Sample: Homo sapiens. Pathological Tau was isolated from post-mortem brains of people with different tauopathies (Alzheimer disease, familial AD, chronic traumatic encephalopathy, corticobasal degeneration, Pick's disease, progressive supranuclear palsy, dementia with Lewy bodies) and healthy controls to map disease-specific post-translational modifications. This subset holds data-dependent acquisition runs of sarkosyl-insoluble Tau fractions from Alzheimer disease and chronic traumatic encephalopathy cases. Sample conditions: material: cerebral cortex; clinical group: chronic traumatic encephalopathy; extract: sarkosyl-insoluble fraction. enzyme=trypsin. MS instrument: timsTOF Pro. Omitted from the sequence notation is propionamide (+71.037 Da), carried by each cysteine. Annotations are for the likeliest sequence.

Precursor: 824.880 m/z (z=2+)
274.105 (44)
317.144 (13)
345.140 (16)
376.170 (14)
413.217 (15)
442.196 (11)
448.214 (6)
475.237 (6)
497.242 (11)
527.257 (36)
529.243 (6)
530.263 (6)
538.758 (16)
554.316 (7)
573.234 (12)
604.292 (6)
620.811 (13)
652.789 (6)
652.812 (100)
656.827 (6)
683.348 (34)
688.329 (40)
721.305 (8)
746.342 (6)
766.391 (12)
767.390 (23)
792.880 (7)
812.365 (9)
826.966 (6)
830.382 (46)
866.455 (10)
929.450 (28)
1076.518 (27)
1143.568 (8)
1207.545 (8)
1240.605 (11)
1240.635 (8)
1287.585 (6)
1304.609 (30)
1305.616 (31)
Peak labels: {"274.11": "b_3", "317.14": "a_4", "345.14": "b_4", "376.17": "PMF internal", "413.22": "y_3", "442.20": "b_5", "475.24": "PMFV internal", "527.26": "y_4", "538.76": "y_9²⁺", "573.23": "b_6", "620.81": "y_11-CH4SO²⁺", "652.81": "y_11²⁺", "683.35": "y_6", "688.33": "y_12²⁺", "792.88": "prec-CH4SO²⁺", "812.37": "y_7-H2O", "830.38": "y_7", "929.45": "y_8", "1076.52": "y_9", "1143.57": "y_10-CH4SO", "1207.55": "y_10", "1287.59": "y_11-NH3", "1304.61": "y_11", "1305.62": "y_11 iso1"}
Best hit: SADAPMFVM(+15.99)GVNHEK - 99%
Chemical formula: C70H109N19O23S2
Intensity explained: 81%
Bonds covered: 9 of 14
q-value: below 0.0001
From protein: Glyceraldehyde-3-phosphate dehydrogenase (GAPDH, P04406)
Specificity: one end was not made by the enzyme
Stretches of unproven order: S1-D3, G10-V11, H13-K15